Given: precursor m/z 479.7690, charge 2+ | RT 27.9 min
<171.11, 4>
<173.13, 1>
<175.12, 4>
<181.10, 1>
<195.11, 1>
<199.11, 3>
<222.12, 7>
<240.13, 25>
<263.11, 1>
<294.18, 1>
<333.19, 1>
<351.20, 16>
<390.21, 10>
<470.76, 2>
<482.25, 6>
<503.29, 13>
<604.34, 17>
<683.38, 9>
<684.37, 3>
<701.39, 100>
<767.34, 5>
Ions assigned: 175.12 (y1 +R) | 333.19 (y3 +GT) | 390.21 (y4 +G) | 503.29 (y5 +L) | 604.34 (y6 +T) | 701.39 (y7 +P) | 351.20 (y7++) | 684.37 (y7-NH3) | 240.13 (b2-H2O) | 470.76 (p-H2O++) | 171.11 (internal LG) | 181.10 (internal PT-H2O) | 199.11 (internal PT)
Match: EKPTLGGTR (near certain, 99%)
Modifications: none; Matched intensity: 86%; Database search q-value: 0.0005; Observed mass: 957.523 Da; Order taken from the database: E1-K2, G7-T8

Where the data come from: The specimen is from Arabidopsis thaliana. Proteolytic enzyme: trypsin.